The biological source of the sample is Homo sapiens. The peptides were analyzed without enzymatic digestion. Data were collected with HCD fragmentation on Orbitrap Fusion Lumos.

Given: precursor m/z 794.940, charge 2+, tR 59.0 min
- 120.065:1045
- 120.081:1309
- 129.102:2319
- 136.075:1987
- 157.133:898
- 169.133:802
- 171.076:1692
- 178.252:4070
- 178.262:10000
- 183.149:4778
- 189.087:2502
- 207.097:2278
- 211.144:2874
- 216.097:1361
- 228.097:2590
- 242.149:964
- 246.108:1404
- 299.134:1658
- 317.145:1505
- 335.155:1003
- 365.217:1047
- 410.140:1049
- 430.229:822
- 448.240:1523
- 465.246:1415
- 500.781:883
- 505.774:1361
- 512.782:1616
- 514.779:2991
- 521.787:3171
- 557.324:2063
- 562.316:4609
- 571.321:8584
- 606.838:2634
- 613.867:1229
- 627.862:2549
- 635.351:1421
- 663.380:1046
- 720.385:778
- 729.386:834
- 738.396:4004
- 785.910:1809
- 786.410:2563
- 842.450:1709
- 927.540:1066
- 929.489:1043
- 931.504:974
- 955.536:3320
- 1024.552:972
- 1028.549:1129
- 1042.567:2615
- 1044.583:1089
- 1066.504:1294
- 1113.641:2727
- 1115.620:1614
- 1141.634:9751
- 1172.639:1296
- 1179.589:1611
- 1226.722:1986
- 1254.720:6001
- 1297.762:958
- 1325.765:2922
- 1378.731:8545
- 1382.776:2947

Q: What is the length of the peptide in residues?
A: 15 amino acid residues.

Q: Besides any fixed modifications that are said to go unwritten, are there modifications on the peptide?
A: No modification to report.

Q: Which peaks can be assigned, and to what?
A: 120.065 -> y1 +T, 207.097 -> y2 +S, 335.155 -> y4 +AG, 448.240 -> y5 +L, 1378.731 -> y13, 738.396 -> y14++ +P, 211.144 -> b2 +LP, 842.450 -> b7, 955.536 -> b8 +I, 1042.567 -> b9 +S, 521.787 -> b9++, 1141.634 -> b10 +V, 571.321 -> b10++, 1254.720 -> b11 +L, 627.862 -> b11++, 1325.765 -> b12 +A, 663.380 -> b12++, 1382.776 -> b13 +G, 189.087 -> y2-H2O, 246.108 -> y3-H2O, 317.145 -> y4-H2O, 430.229 -> y5-H2O, 729.386 -> y14-H2O++, 1024.552 -> b9-H2O, 512.782 -> b9-H2O++, 562.316 -> b10-H2O++, 183.149 -> a2, 927.540 -> a8, 1113.641 -> a10, 1226.722 -> a11, 1297.762 -> a12, 216.097 -> QS internal, 242.149 -> LAG internal, 136.075 -> immonium Y

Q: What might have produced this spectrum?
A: LPPYRQSISVLAGST
How sure: very high, 99%
Alternatives: none